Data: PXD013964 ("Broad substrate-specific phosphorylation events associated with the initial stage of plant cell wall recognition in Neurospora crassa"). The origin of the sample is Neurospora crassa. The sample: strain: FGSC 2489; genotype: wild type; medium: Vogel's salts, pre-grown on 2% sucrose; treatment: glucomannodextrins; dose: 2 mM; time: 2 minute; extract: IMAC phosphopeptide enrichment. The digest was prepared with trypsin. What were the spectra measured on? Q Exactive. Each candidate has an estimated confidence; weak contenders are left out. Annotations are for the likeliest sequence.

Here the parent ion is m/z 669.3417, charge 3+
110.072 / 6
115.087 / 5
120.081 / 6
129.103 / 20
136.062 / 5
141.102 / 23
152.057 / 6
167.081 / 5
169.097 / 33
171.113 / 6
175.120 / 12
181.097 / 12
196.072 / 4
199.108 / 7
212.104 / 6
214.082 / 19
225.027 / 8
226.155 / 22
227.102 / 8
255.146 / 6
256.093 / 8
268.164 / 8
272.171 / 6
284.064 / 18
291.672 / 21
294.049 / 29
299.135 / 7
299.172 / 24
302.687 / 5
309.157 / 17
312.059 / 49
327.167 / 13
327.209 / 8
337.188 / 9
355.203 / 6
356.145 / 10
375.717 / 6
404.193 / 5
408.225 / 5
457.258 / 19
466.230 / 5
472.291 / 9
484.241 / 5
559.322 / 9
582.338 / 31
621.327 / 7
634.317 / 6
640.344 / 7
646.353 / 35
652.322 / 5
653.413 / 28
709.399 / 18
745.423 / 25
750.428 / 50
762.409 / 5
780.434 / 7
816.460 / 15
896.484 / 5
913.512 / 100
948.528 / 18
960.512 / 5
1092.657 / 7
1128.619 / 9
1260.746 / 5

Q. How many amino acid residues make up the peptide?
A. Number of residues: 19.

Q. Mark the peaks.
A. {"y1": 175.120, "y2": 272.171, "y6": 582.338, "y6^2+": 291.672, "y8": 750.428, "y8^2+": 375.717, "y10": 948.528, "b2": 226.155, "b3": 355.203, "b4": 484.241, "b6": 709.399, "b7": 780.434, "y2-NH3": 255.146, "y12-H3PO4": 1128.619, "b3-H2O": 337.188, "b3-H2O^2+": 169.097, "b4-H2O": 466.230, "b7-H2O": 762.409, "b9-H3PO4": 960.512, "int. PEE": 356.145, "int. PAPAA": 408.225}

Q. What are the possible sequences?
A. KPEEPKAPT[Phospho]PTPAPAAAPR (firm, 99%)